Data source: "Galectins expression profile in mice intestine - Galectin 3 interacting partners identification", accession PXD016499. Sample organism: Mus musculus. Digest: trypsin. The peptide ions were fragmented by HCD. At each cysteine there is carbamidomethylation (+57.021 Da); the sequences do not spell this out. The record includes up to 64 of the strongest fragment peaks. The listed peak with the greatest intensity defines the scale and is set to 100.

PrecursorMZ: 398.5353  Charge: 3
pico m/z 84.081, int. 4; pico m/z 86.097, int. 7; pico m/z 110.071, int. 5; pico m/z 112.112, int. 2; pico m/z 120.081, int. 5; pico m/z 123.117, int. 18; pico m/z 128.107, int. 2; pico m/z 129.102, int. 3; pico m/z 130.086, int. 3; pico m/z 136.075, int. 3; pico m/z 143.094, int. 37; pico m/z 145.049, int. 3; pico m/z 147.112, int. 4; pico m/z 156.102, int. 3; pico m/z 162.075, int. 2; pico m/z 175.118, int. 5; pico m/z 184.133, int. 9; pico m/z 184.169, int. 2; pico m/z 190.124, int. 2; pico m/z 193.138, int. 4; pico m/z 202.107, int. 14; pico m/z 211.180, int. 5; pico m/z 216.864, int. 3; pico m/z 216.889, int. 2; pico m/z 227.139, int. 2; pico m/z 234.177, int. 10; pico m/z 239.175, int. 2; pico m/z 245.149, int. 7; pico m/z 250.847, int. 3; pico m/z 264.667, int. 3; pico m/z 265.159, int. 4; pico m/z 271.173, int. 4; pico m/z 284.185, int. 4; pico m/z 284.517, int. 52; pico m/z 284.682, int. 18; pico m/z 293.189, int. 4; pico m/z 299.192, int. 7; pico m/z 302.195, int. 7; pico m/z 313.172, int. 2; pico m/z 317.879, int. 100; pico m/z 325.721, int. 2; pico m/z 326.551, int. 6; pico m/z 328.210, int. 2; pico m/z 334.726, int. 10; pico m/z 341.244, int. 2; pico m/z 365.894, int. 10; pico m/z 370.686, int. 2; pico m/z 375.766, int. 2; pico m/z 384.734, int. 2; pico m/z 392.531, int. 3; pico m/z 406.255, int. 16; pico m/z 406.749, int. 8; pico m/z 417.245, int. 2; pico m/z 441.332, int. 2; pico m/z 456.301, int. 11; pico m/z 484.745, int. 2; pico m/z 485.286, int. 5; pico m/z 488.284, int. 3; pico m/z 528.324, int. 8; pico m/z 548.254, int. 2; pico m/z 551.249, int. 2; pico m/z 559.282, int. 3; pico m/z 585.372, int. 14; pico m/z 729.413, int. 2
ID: QPDLDHALER, 90%
Modifications: none; Molecular formula: C50H80N16O18; Calculated monoisotopic mass: 1192.5836 Da; Precursor mass error: +0.4 ppm; From protein: Ribosome-releasing factor 2, mitochondrial (Gfm2, Q8R2Q4); Organism: Mus musculus; Neutral mass: 1192.584 Da; Stretches of unproven order: Q1-P2, D3-L4, L8-E9
Ion assignments: L/I immonium at 86.097, y1+ at 175.118, H immonium at 110.071, y4+ at 488.284, p-H2O+++ at 392.531, y3+ at 417.245, b5-H2O+ at 551.249, y8++ at 484.745, y6++ at 370.686, y5++ at 313.172